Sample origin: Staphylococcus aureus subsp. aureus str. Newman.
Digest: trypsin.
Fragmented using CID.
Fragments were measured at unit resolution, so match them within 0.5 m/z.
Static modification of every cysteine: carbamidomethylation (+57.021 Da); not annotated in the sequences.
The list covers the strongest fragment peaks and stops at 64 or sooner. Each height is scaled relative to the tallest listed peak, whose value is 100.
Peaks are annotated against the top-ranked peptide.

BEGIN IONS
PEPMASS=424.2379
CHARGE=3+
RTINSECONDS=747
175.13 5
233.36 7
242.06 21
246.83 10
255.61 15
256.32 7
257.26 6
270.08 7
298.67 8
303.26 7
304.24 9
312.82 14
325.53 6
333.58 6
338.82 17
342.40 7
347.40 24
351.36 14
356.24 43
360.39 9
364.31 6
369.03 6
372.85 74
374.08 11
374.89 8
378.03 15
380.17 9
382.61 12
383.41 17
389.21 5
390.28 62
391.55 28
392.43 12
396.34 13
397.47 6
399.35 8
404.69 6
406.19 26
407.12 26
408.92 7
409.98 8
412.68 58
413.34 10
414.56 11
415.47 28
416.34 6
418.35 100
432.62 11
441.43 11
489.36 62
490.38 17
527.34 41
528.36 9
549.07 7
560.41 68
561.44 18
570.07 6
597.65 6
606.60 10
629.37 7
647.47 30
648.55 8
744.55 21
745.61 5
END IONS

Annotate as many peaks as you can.
mz,ion
175.13,y1
303.26,y2
312.82,b5²⁺
347.40,b6-H2O²⁺
356.24,b6²⁺
372.85,y7²⁺
390.28,y3
399.35,b3
418.35,parent-H2O³⁺
441.43,b8²⁺
489.36,y4
490.38,y4 13C
527.34,b4
528.36,b4 13C
560.41,y5
561.44,y5 13C
629.37,y6-H2O
647.47,y6
648.55,y6 13C
744.55,y7
745.61,y7 13C

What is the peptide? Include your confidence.
RKNQPSAVSQR [secure]

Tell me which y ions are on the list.
y1, y2, y3, y4, y5, y6 and y7.